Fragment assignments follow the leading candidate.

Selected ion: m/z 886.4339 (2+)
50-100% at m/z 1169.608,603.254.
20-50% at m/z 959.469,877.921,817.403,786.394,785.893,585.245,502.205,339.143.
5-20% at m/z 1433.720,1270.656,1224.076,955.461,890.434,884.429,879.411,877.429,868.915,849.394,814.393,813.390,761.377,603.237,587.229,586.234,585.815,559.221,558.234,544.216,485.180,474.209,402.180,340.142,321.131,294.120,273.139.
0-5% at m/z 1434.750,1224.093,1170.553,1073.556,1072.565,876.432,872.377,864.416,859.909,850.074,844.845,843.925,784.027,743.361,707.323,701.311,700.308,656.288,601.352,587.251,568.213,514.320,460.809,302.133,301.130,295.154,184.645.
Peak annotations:
817.403: y7
959.469: y9 +AA
1072.565: y10 +I
1169.608: y11 +P
1270.656: y12 +T
1433.720: y13 +Y
785.893: y14(2+) +H
339.143: b3 +SNH
502.205: b4 +Y
603.254: b5 +T
700.308: b6 +P
813.390: b7 +I
884.429: b8 +A
955.461: b9 +A
743.361: y6-NH3
321.131: b3-H2O
485.180: b4-NH3
585.245: b5-H2O
586.234: b5-NH3
474.209: a4
877.429: prec-H2O(2+)
877.921: prec-NH3(2+)
301.130: HY internal
402.180: HYT internal
786.394: y14(2+) iso1
Leading candidate: SNHYTPIAAGC[+57.0215]SPLQR, confident
PTMs: carbamidomethylation on C11
Chemical formula: C75H118N24O24S
Intensity explained: 72%
Cleavages seen: 8 of 15
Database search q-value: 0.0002
Order taken from the database: S1-N2, G10-R16

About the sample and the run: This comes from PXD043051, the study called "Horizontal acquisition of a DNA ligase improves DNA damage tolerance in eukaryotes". In terms of species, the sample is from Adineta vaga. Sample conditions: material: whole animal soluble protein extract. Cleavage enzyme: trypsin. Instrument of acquisition: timsTOF Pro.